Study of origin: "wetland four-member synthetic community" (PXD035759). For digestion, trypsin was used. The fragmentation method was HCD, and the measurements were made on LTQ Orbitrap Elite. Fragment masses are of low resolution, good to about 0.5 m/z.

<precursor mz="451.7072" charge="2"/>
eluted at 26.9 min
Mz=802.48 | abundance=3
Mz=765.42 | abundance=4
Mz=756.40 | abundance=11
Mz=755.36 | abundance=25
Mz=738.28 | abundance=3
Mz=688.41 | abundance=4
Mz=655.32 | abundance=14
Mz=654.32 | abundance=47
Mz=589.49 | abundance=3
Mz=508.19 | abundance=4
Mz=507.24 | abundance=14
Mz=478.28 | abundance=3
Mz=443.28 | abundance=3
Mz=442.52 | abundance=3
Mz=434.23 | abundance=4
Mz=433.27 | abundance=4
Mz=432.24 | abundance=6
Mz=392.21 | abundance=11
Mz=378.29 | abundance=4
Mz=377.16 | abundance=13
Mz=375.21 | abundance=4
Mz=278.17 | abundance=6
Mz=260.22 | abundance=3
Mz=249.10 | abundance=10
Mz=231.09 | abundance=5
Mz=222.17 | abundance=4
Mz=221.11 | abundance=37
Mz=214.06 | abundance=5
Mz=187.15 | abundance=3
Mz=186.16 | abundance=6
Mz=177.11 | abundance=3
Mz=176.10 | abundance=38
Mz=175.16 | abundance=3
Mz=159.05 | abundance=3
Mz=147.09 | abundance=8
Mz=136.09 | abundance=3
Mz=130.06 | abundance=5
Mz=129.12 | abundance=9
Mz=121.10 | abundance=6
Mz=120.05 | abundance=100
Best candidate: FTFDNMK
Match confidence: secure
Mods: none; Elemental formula: C41H59N9O12S; Theoretical neutral mass: 901.4004 Da; Error: -0.6 ppm; Intensity explained: 44%; Bond coverage: 6 of 6; From protein: Peptidase C45 acyl-coenzyme A:6-aminopenicillanic acid acyl-transferase (Ccel_3232, B8I0W6); Position in protein: 357-363; Organism: Ruminiclostridium cellulolyticum; Neutral mass: 901.400 Da
Matched peaks: 129.12: y1-H2O; 147.09: y1; 221.11: a2; 231.09: b2-H2O; 249.10: b2; 260.22: y2-H2O; 278.17: y2; 375.21: y3-NH3; 392.21: y3; 507.24: y4; 508.19: y4 isotope; 654.32: y5; 655.32: y5 isotope; 755.36: y6